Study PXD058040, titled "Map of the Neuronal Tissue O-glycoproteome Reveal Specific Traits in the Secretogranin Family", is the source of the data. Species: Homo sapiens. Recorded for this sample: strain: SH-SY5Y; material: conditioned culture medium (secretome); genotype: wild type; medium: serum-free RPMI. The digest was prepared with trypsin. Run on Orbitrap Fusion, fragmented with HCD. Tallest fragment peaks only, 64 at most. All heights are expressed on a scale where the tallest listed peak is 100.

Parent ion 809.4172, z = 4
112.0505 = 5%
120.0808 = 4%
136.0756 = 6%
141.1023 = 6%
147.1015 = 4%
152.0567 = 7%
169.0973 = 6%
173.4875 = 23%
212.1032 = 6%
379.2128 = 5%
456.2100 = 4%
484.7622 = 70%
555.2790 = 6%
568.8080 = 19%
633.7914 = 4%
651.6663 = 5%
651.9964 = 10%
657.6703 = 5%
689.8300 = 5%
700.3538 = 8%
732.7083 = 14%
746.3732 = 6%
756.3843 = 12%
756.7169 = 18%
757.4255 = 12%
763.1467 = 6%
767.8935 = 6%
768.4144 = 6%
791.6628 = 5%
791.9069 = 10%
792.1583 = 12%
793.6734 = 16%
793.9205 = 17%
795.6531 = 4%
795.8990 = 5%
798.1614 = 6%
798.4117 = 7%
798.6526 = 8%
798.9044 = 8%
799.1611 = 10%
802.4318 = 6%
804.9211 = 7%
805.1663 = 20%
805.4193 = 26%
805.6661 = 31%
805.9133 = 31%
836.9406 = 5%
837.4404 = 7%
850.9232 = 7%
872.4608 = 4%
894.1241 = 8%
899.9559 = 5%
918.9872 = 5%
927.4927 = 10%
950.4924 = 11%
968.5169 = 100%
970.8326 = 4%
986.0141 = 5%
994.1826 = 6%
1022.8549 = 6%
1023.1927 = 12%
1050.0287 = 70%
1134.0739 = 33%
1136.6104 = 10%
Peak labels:
ion	m/z
y8	968.5169
b20(2+)	1050.0287
y8(2+)	484.7622
b22(2+)	1134.0739
precursor-NH3(4+) M+2	805.6661
precursor-NH3(4+) M+3	805.9133
precursor-NH3(4+) M+1	805.4193
precursor-NH3(4+)	805.1663
y10(2+)	568.8080
y6	757.4255
y29(4+) M+2	792.1583
y28(3+) M+1	1023.1927
y29(4+) M+1	791.9069
y10	1136.6104
y24(3+)	894.1241
precursor-H2O(4+)	804.9211
y15(2+) M+1	837.4404
b2	169.0973
b6	555.2790
imm Y	136.0756
y14(2+)	768.4144
y28(3+)	1022.8549
a2	141.1023
internal PN	212.1032
y29(4+)	791.6628
y6(2+)	379.2128
b17(2+)	899.9559
y15(2+)	836.9406
b5	456.2100
y16(2+)	872.4608
Leading candidate: APSAEVEM(ox)TAYVILAHVTAQPAPNPEDLKR (0.90)
Precursor mass error: +0.2 ppm
Share of listed intensity explained: 67%
Organism: Bos taurus